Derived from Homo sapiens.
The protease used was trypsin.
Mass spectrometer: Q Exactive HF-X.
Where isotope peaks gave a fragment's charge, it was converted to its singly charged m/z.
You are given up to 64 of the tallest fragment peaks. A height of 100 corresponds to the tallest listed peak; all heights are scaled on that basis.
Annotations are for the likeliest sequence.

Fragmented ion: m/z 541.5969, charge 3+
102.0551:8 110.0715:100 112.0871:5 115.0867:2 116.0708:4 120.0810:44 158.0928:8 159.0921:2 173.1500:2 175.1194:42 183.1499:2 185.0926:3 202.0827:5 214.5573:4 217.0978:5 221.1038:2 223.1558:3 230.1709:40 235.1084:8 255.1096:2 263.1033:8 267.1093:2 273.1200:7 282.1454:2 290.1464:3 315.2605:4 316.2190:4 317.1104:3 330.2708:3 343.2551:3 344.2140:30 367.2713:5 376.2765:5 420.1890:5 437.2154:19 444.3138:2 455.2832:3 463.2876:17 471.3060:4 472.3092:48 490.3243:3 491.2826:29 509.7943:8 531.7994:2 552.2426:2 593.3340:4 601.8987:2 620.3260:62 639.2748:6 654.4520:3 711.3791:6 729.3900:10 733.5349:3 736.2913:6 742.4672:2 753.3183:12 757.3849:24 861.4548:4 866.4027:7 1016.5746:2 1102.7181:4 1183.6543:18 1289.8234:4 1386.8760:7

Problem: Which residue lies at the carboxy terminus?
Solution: R, arginine.

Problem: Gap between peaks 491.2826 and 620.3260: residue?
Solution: Between the peaks lies a gap of 129.0434, matching glutamate (E), for which the residue mass is 129.0426.

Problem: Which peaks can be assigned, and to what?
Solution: H immonium = 110.0715 | b3+ = 620.3260 | F immonium = 120.0810 | y1+ = 175.1194 | intact tag = 230.1709 | b1+ = 344.2140 | b2+ = 491.2826 | b4+ = 757.3849 | y3+ = 437.2154 | a2+ = 463.2876 | y6+ = 753.3183 | a4+ = 729.3900 | int. DF-CO = 235.1084 | E immonium = 102.0551 | int. DF = 263.1033 | y1-NH3+ = 158.0928 | y2-NH3+ = 273.1200 | y7+ = 866.4027 | y5+ = 639.2748 | y6-NH3+ = 736.2913 | R-NH3 immonium = 112.0871 | int. NS = 202.0827 | y3-NH3+ = 420.1890 | a1+ = 316.2190 | int. NSD = 317.1104 | y2+ = 290.1464 | int. EH = 267.1093 | y4+ = 552.2426

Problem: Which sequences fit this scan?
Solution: [TMT6plex]-NFEHLNSDFDR (prob. 99%)

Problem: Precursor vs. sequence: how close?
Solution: m/z (calc) = 541.5969; error = +0.1 ppm.

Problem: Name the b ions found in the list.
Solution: b1, b2, b3 and b4.

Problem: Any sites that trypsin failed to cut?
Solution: No missed cleavages.

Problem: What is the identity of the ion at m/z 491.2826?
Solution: m/z 491.2826 is identified as b2+, representing the first 2 residues (NF), charge 1+.